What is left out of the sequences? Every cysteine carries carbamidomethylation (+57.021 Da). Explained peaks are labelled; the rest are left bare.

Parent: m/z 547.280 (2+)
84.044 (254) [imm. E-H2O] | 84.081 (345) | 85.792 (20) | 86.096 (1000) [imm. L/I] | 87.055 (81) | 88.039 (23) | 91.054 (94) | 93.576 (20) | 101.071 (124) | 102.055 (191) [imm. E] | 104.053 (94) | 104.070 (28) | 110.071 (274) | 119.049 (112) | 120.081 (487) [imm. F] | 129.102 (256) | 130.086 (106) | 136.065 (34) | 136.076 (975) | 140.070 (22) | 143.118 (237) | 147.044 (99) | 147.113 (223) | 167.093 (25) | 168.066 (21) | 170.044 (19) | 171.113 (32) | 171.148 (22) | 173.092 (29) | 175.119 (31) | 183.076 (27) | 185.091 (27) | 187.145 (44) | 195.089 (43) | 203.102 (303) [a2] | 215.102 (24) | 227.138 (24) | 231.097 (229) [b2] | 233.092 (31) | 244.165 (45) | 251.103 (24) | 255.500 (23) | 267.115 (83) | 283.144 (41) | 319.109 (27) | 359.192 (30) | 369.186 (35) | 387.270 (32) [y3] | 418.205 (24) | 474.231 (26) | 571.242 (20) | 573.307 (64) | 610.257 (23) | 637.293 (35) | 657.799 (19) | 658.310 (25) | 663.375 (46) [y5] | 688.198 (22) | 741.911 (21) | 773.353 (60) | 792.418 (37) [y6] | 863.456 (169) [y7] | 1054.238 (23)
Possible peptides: {"TEAEFEVRL": "95%"}
Monoisotopic mass: 1092.5451 Da
Explained intensity: 39%
Protein match: Succinyl-CoA:3-ketoacid coenzyme A transferase subunit B (scoB, P56007)
Residues: 199-207
Taxon: Helicobacter pylori
Observed mass: 1092.545 Da
Stretches of unproven order: T1-E2, F5-E6, V7-L9

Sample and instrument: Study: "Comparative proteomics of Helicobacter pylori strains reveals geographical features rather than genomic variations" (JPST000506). Recorded for this sample: organism: Helicobacter pylori. Proteins were subjected to digestion with trypsin.